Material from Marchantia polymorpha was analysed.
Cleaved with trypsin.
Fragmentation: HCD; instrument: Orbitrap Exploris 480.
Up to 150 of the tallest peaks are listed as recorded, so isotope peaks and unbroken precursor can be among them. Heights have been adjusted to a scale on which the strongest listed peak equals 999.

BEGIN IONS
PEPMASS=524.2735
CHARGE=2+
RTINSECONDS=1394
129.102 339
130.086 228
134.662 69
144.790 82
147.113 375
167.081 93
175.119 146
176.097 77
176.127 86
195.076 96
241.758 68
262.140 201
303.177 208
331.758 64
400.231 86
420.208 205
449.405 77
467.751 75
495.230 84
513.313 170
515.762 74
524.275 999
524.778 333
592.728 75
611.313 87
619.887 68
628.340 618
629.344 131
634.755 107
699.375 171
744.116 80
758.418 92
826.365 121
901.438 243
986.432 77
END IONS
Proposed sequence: RGSVLDASDK 99%
Mods: none
Calculated mass: 1046.5356 Da
Precursor mass error: -3.0 ppm
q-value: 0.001
Source protein: Histone-lysine N-methyltransferase ASHH2 (AXG93_1508s1100, A0A176W9Y0)
Residues: 1036-1045
Protein's organism: Marchantia polymorpha
Measured neutral mass: 1046.532 Da
Ions assigned:
129.102 → y1-H2O
130.086 → y1-NH3
147.113 → y1
262.140 → y2
400.231 → b4
420.208 → y4
513.313 → b5
515.762 → prec-NH3²⁺
524.275 → prec²⁺
524.778 → prec²⁺+i
611.313 → b6-NH3
628.340 → b6
629.344 → b6+i
699.375 → b7
901.438 → b9